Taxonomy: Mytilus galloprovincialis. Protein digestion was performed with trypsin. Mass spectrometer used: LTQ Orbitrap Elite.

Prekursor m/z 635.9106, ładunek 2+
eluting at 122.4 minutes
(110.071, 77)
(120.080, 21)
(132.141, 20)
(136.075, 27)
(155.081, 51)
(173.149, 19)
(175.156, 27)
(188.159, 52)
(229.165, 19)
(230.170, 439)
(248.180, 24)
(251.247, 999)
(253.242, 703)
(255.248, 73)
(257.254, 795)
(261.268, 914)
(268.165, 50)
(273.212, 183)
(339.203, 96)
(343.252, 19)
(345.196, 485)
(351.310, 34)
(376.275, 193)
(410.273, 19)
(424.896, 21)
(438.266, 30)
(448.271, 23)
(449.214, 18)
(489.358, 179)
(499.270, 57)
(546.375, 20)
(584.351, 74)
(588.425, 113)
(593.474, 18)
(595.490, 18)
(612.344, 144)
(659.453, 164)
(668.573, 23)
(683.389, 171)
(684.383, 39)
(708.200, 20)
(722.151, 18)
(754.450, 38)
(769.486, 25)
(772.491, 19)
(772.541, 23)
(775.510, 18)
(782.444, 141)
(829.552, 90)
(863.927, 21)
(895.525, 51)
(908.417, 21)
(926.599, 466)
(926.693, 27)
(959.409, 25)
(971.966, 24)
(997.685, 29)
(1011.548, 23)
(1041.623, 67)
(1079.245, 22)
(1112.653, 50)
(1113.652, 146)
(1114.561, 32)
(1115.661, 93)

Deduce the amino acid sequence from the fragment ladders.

The precursor at m/z 635.9106, charge 2+, has a neutral mass of 1269.807 Da.

Series: y; read from: C-terminus; start: water plus a proton (19.018):
y1 376.275: +357.257 = K(+229.16)
y2 489.358: +113.083 = L/I
y3 588.425: +99.067 = V
y4 659.453: +71.028 = A
y5 772.541: +113.088 = L/I
Beyond the last y ion, up to the whole peptide (MH+): 498.27 = an unassigned stretch

Stepping through the b ions from the N-terminus, beginning from a proton (1.007):
b1 345.196: +344.189 = D with the terminal +229.16
b3 499.270: +154.074 = a mass that would fit G + P
b4 612.344: +113.074 = L/I
b5 683.389: +71.045 = A
From the end of the b ladder to the whole peptide (MH+, less water): 569.41 = an unassigned stretch

Reading, N- to C-terminus: [TMT6plex]-D<154.074>LAVLK[TMT6plex] (unresolved stretches are given as masses). Mass does not tell L from I, so L stands for either.

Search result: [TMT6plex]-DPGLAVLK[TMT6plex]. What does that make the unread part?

PG accounts for the 154.074 gap (calc. 154.074).
Its calculated mass is 1269.806 Da, and the precursor gives 1269.807.

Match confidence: 99%
Explained peaks:
230.17  tag ion
345.20  b1
376.28  y1
489.36  y2
499.27  b3
588.43  y3
612.34  b4
659.45  y4
683.39  b5
772.54  y5